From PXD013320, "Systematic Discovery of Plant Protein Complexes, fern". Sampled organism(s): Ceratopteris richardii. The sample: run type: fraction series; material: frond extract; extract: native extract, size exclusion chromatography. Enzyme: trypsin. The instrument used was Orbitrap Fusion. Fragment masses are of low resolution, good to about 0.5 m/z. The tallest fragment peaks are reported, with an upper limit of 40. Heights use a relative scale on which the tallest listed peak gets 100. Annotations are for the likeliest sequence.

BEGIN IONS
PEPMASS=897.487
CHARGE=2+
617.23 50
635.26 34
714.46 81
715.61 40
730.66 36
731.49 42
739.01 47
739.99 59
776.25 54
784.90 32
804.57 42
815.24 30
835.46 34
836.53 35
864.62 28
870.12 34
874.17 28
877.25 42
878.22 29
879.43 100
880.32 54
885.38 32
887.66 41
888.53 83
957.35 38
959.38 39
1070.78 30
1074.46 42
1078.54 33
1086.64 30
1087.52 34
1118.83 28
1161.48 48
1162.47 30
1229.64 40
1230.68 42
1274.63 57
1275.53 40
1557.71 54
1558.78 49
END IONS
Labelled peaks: 804.57 y8, 1161.48 y11, 1274.63 y12, 1557.71 y15, 877.25 b8, 888.53 precursor-H2O++, 878.22 b8 M+1, 1162.47 y11 M+1, 1275.53 y12 M+1, 1558.78 y15 M+1
Suggested sequence: HVLAVLDELSAEELGAK
Probability: 0.90
Runners-up: nothing close
Cleavages seen: 5 of 16
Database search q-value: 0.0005
Protein: glycine--tRNA ligase (KP509_20G009400, A0A8T2SFW8)
Species: Ceratopteris richardii
Order not fixed by the main ion series: H1-V2, L3-V5, D7-E8, S10-K17